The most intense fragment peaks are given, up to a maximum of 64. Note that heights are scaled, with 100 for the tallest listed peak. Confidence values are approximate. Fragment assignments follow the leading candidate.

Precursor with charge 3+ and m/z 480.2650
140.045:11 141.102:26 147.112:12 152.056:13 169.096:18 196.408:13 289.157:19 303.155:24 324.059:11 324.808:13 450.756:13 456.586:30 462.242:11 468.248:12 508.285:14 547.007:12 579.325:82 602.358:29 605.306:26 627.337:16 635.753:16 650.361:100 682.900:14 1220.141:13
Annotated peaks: 650.361: y6+, 579.325: y5+, 456.586: y12+++, 141.102: a2+, 605.306: internal PQLEH, 169.096: b2+, 627.337: y11-NH3++, 508.285: y4+, 450.756: y8++, 468.248: internal PQLE
Top candidate: APQLEHLAAGYLR (90%)
Error: +0.2 ppm | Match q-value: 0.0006 | Protein's organism: Caenorhabditis elegans | Order not fixed by the main ion series: Q3-E5, H6-L7, G10-R13

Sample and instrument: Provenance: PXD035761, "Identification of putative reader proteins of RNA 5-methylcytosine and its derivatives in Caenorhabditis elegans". The material is from Caenorhabditis elegans. Sample conditions: material: whole worm lysate, RNA bait pulldown; time: gravid adult; medium: NGM plates with E. coli HB101. Proteolysis was carried out with trypsin. Instrument used: Q Exactive. Multiply charged fragments may be listed at their singly charged m/z, since the data were charge-deconvoluted.